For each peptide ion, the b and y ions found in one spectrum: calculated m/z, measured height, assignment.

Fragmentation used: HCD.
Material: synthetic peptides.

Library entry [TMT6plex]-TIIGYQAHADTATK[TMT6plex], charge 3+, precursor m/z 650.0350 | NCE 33
331.218 18 "b1"
376.276 42 "y1"
444.302 27 "b2"
477.323 72 "y2"
486.769 100 "y7(2+)"
522.288 19 "y8(2+)"
548.361 55 "y3"
557.316 93 "b8(2+)"
557.386 21 "b3"
586.317 4 "y9(2+)"
592.835 49 "b9(2+)"
614.407 60 "b4"
649.408 79 "y4"
667.849 2 "y10(2+)"
696.359 6 "y11(2+)"
700.872 13 "b11(2+)"
736.391 6 "b12(2+)"
752.901 4 "y12(2+)"
764.435 92 "y5"
777.471 35 "b5"
786.915 2 "b13(2+)"
809.444 3 "y13(2+)"
835.472 90 "y6"
905.529 41 "b6"
972.531 16 "y7"
976.567 73 "b7"
1043.568 6 "y8"

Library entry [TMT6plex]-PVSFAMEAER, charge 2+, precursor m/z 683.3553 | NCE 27
175.119 100 "y1"
304.162 3 "y2"
327.223 2 "b1"
375.199 58 "y3"
426.291 31 "b2"
504.241 2 "y4"
513.323 15 "b3"
635.282 4 "y5"
660.392 19 "b4"
706.319 7 "y6"
731.429 24 "b5"
853.387 8 "y7"
862.469 15 "b6"
940.419 17 "y8"
991.512 29 "b7"
1039.488 5 "y9"
1062.549 12 "b8"
1191.592 22 "b9"

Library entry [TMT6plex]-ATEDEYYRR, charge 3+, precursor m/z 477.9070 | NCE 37
166.114 2 "y2(2+)"
175.119 52 "y1"
247.645 4 "y3(2+)"
301.207 17 "b1"
329.177 48 "y4(2+)"
331.220 3 "y2"
393.698 100 "y5(2+)"
402.255 27 "b2"
451.212 19 "y6(2+)"
494.283 6 "y3"
515.733 2 "y7(2+)"
531.298 30 "b3"
566.257 13 "y8(2+)"
629.301 10 "b8(2+)"
646.325 90 "b4"
657.347 4 "y4"
775.367 28 "b5"
786.389 3 "y5"
901.416 2 "y6"
938.430 5 "b6"
1101.494 3 "b7"

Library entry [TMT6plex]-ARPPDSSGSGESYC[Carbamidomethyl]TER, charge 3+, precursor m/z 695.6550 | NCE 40
175.119 51 "y1"
229.158 7 "b2(2+)"
277.684 3 "b3(2+)"
301.207 7 "b1"
304.162 7 "y2"
383.724 100 "b5(2+)"
405.209 9 "y3"
427.240 7 "b6(2+)"
457.308 7 "b2"
470.756 2 "b7(2+)"
499.267 4 "b8(2+)"
542.783 5 "b9(2+)"
565.240 16 "y4"
571.294 12 "b10(2+)"
635.815 44 "b11(2+)"
679.331 41 "b12(2+)"
728.303 15 "y5"
760.863 8 "b13(2+)"
766.441 7 "b5"
814.828 14 "y15(2+)"
815.335 47 "y6"
840.878 5 "b14(2+)"
892.879 3 "y16(2+)"
944.378 10 "y7"
955.923 5 "b16(2+)"
1001.399 22 "y8"
1088.431 11 "y9"
1145.453 21 "y10"
1232.485 12 "y11"
1319.517 43 "y12"
1357.655 4 "b12"
1434.544 4 "y13"
1531.597 3 "y14"
1628.649 5 "y15"

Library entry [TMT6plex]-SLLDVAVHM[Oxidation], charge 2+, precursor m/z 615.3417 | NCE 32
166.053 7 "y1"
303.112 54 "y2"
317.202 3 "b1"
402.181 6 "y3"
430.286 5 "b2"
473.218 3 "y4"
532.819 20 "b8(2+)"
543.370 6 "b3"
572.286 6 "y5"
658.397 50 "b4"
757.466 34 "b5"
828.503 100 "b6"
927.571 92 "b7"
1064.630 1 "b8"

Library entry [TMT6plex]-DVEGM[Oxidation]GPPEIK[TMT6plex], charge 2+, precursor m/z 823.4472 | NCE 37
345.197 100 "b1"
376.276 93 "y1"
406.758 9 "y5(2+)"
444.266 44 "b2"
489.360 54 "y2"
573.308 62 "b3"
618.402 9 "y3"
630.330 52 "b4"
715.455 35 "y4"
777.365 11 "b5"
812.508 62 "y5"
834.386 16 "b6"
869.529 58 "y6"
931.439 2 "b7"
1016.565 2 "y7"
1073.586 4 "y8"
1157.535 5 "b9"
1202.629 2 "y9"
1270.619 3 "b10"
1301.697 2 "y10"

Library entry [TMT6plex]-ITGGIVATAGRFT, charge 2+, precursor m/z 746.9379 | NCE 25
267.134 8 "y2"
343.254 95 "b1"
444.302 32 "b2"
501.323 11 "b3"
551.294 7 "y5"
558.345 8 "b4"
613.875 100 "b11(2+)"
652.341 15 "y6"
671.429 25 "b5"
687.409 86 "b12(2+)"
723.378 20 "y7"
770.497 26 "b6"
822.447 28 "y8"
841.534 22 "b7"
942.582 11 "b8"
992.552 6 "y10"
1013.619 7 "b9"
1049.574 25 "y11"
1150.621 74 "y12"

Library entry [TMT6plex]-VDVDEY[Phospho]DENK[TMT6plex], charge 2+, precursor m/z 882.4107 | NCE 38
329.239 37 "b1"
376.276 41 "y1"
444.266 100 "b2"
490.319 29 "y2"
543.334 22 "b3"
619.361 44 "y3"
658.361 60 "b4"
734.388 10 "y4"
787.404 19 "b5"
977.418 7 "y5"
1030.433 5 "b6"
1106.460 16 "y6"
1145.460 20 "b7"
1221.487 10 "y7"
1274.503 6 "b8"
1320.556 12 "y8"
1388.546 4 "b9"
1435.583 10 "y9"

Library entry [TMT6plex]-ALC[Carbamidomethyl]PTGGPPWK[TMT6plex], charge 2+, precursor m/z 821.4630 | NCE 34
301.207 76 "b1"
376.276 48 "y1"
414.291 76 "b2"
534.806 13 "y8(2+)"
562.355 7 "y2"
574.322 100 "b3"
614.821 8 "y9(2+)"
659.408 26 "y3"
671.375 4 "b4"
756.461 86 "y4"
772.422 15 "b5"
813.482 30 "y5"
829.444 18 "b6"
870.503 32 "y6"
886.465 50 "b7"
971.551 10 "y7"
983.518 4 "b8"
1068.604 71 "y8"
1228.635 20 "y9"
1266.650 4 "b10"
1341.719 8 "y10"

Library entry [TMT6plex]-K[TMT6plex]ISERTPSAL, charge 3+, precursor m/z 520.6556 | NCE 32
132.102 95 "y1"
203.139 70 "y2"
290.171 7 "y3"
294.218 100 "b1(2+)"
350.760 64 "b2(2+)"
387.224 45 "y4"
394.276 27 "b3(2+)"
458.797 52 "b4(2+)"
488.271 11 "y5"
536.848 39 "b5(2+)"
587.371 16 "b6(2+)"
644.373 20 "y6"
679.414 32 "b8(2+)"
714.932 48 "b9(2+)"
773.415 7 "y7"
860.447 30 "y8"
973.531 18 "y9"

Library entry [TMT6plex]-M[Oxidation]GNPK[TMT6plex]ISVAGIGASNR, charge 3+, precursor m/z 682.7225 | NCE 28
175.119 60 "y1"
376.194 6 "y3"
377.206 19 "b1"
501.794 40 "b5(2+)"
504.252 21 "y5"
548.270 24 "b3"
558.336 78 "b6(2+)"
601.852 46 "b7(2+)"
617.337 11 "y6"
651.386 100 "b8(2+)"
674.358 57 "y7"
686.905 61 "b9(2+)"
715.416 32 "b10(2+)"
745.395 53 "y8"
749.949 58 "y13(2+)"
771.958 33 "b11(2+)"
800.468 12 "b12(2+)"
806.970 8 "y14(2+)"
835.481 42 "y15(2+)"
835.987 44 "b13(2+)"
844.464 18 "y9"
879.503 8 "b14(2+)"
931.496 34 "y10"
936.524 13 "b15(2+)"
1044.580 12 "y11"